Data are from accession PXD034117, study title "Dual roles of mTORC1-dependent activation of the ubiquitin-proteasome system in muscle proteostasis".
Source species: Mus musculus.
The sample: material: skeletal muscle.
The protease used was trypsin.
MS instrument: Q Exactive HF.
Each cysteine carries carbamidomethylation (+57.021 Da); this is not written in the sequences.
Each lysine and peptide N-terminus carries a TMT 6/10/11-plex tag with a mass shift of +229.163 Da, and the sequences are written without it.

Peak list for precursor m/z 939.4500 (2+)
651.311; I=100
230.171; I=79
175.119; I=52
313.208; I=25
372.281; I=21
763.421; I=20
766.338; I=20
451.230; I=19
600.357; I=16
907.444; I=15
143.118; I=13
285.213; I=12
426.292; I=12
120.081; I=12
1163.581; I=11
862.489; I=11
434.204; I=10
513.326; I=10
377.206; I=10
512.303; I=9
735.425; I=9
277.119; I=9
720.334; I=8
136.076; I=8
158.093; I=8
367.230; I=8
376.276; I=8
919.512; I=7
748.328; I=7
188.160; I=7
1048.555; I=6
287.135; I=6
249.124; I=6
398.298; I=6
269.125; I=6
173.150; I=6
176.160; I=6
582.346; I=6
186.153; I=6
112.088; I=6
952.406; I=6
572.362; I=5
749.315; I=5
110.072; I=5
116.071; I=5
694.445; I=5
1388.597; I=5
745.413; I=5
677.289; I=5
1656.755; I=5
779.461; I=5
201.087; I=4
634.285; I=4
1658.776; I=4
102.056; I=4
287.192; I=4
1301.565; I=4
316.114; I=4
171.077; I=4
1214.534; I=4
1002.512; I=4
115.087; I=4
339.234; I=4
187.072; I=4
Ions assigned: 175.119 -> y_1; 451.230 -> y_3; 651.311 -> y_5; 766.338 -> y_6; 952.406 -> y_8; 1214.534 -> y_10; 1301.565 -> y_11; 1388.597 -> y_12; 377.206 -> b_1; 158.093 -> y_1-NH3; 287.135 -> y_2-NH3; 434.204 -> y_3-NH3; 634.285 -> y_5-NH3; 748.328 -> y_6-H2O; 749.315 -> y_6-NH3; 426.292 -> b_2-CH4SO; 513.326 -> b_3-CH4SO; 600.357 -> b_4-CH4SO; 763.421 -> b_5-CH4SO; 862.489 -> b_6-CH4SO; 919.512 -> b_7-CH4SO; 1048.555 -> b_8-CH4SO; 1163.581 -> b_9-CH4SO; 907.444 -> parent-CH4SO++; 316.114 -> int(EN(deam)A); 102.056 -> immonium E; 112.088 -> immonium R-NH3; 120.081 -> immonium F; 136.076 -> immonium Y; 230.171 -> intact tag
Peptide call: M(ox)ISSYVGEN(deam)AEFER
How sure: 95%
Lower-ranked matches: M(ox)ISSVYGEN(deam)AEFER, 5%
Calculated monoisotopic mass: 1876.8716 Da; Matched intensity: 67%; Backbone bonds with an ion: 9 of 13; Source protein: Succinyl-CoA:3-ketoacid coenzyme A transferase 1, mitochondrial (Oxct1, Q9D0K2); Location: 111-124; Organism: Mus musculus; Order taken from the database: Y5-V6, G7-E8, A10-E11, F12-E13